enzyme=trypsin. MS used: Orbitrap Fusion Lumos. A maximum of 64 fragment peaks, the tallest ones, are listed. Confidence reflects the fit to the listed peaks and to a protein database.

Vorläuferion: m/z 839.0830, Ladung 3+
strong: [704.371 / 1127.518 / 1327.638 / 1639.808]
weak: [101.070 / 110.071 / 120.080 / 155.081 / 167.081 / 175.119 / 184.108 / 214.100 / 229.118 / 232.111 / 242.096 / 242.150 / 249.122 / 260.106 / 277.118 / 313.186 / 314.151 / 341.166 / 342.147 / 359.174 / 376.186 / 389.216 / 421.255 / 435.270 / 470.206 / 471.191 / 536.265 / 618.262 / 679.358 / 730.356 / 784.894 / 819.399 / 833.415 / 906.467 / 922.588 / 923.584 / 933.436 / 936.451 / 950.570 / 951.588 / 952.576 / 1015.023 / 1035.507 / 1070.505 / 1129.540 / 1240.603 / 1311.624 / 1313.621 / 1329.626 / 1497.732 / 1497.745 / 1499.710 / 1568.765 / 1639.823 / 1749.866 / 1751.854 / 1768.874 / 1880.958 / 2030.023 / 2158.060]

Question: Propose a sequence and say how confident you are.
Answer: QMVEFLQAAGLSLGHNDPADFVR (secure, 99%)

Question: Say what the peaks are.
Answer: 101.07 is a1 | 110.07 is Imm-H | 120.08 is Imm-F | 175.12 is y1 | 229.12 is internal VE | 232.11 is a2 | 242.10 is b2-H2O | 242.15 is internal LQ | 249.12 is internal EF-CO | 260.11 is b2 | 277.12 is internal EF | 313.19 is internal LQA | 341.17 is b3-H2O | 342.15 is b3-NH3 | 359.17 is b3 | 376.19 is internal VEF | 389.22 is internal FLQ | 421.26 is y3 | 470.21 is b4-H2O | 471.19 is b4-NH3 | 618.26 is b5-NH3 | 704.37 is y6 | 730.36 is b6-H2O | 784.89 is y15++ | 819.40 is y7 | 833.42 is prec-NH3+++ | 933.44 is y8 | 1070.51 is y9 | 1127.52 is y10 | 1240.60 is y11 | 1327.64 is y12 | 1497.75 is y14 | 1568.77 is y15 | 1639.82 is y16 | 1749.87 is y17-H2O | 1880.96 is y18

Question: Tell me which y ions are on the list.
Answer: y1, y3, y6, y7, y8, y9, y10, y11, y12, y14, y15, y16 and y18.

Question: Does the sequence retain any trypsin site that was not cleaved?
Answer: There are none.